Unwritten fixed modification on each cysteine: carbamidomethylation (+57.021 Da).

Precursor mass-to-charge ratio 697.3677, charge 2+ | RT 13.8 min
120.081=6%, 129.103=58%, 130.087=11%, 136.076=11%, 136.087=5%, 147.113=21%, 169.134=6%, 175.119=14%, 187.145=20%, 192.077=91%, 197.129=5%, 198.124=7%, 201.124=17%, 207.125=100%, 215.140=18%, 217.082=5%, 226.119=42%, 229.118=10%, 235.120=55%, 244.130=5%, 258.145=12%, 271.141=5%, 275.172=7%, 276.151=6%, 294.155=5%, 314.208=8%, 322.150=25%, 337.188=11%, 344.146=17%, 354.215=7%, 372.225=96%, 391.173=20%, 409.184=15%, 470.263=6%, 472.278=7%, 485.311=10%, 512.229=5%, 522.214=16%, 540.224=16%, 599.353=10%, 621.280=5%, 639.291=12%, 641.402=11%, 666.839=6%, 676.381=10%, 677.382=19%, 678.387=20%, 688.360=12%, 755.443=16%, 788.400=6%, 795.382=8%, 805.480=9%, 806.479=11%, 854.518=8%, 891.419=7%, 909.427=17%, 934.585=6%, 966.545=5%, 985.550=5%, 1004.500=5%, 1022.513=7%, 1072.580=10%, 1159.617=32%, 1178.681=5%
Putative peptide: (+26)-AHSSMVGVNLPQK
How sure: fairly confident
Mods: an acetaldehyde adduct on the N-terminus
Monoisotopic mass: 1392.7184 Da
Precursor mass error: +1.8 ppm
Protein: Phosphoglycerate kinase 1 (PGK1, P00558)
Order not fixed by the main ion series: A1-H2, G7-V8
Peak annotations: [(129.10, "y1-H2O"), (130.09, "y1-NH3"), (147.11, "y1"), (198.12, "internal PQ-CO"), (207.13, "a2"), (226.12, "internal PQ"), (235.12, "b2"), (258.15, "y2-NH3"), (271.14, "internal GVN"), (275.17, "y2"), (294.16, "a3"), (322.15, "b3"), (354.22, "y3-H2O"), (372.23, "y3"), (391.17, "b4-H2O"), (409.18, "b4"), (485.31, "y4"), (512.23, "a5"), (522.21, "b5-H2O"), (540.22, "b5"), (599.35, "y5"), (621.28, "b6-H2O"), (639.29, "b6"), (688.36, "precursor-H2O(2+)"), (755.44, "y7"), (795.38, "b8"), (854.52, "y8"), (891.42, "b9-H2O"), (909.43, "b9"), (985.55, "y9"), (1004.50, "b10-H2O"), (1022.51, "b10"), (1072.58, "y10"), (1159.62, "y11")]

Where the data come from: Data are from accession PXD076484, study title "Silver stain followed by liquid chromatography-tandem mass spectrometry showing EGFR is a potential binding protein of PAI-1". Organism of origin: Homo sapiens. Conditions of this sample: strain: Panc-1; material: pancreatic ductal adenocarcinoma cells; treatment: pull-down with bait Flag-PAI-1; extract: anti-Flag immunoprecipitate. The enzyme used for digestion was trypsin. Fragment spectra were generated by HCD and measured on Q Exactive Plus.